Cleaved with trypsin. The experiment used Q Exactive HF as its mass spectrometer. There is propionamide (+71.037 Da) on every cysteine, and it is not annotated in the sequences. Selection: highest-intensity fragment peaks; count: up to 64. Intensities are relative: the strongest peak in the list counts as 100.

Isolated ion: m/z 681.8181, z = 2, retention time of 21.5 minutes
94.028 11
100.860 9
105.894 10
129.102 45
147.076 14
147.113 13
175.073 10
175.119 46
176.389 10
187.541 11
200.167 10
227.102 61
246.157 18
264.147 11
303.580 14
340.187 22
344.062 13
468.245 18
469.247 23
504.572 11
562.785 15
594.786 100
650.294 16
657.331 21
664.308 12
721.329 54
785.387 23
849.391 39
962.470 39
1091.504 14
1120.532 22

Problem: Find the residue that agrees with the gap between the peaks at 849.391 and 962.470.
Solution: The gap is 113.079, which matches leucine or isoleucine (L/I), residue mass 113.084.

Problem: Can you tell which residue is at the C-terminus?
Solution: Arginine, symbol R.

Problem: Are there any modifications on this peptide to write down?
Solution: Yes, the following: oxidation on M9.

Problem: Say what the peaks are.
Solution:
| m/z | ion |
|---|---|
| 175.119 | y_1+ |
| 246.157 | y_2+ |
| 650.294 | y_5+ |
| 721.329 | y_6+ |
| 849.391 | y_7+ |
| 962.470 | y_8+ |
| 1091.504 | y_9+ |
| 594.786 | y_10++ |
| 175.073 | b_2+ |
| 657.331 | y_6-CH4SO+ |
| 785.387 | y_7-CH4SO+ |
| 562.785 | y_10-CH4SO++ |
| 147.076 | a_2+ |
| 227.102 | internal PE |
| 340.187 | internal PEL |
| 468.245 | internal PELQ |

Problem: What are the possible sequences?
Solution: SSPELQAQM[+15.9949]EAR [99%]

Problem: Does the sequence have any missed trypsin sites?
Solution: No missed sites.

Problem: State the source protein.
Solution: Phosphoribosylformylglycinamidine synthase (PFAS, F1N4K1), residues 1270 to 1281.

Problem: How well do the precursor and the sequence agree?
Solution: The calculated m/z equals 681.8195; accordingly, the error equals -2.1 ppm.

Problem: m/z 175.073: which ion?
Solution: That peak, m/z 175.073, is b_2+: the first 2 residues (SS), charge 1+.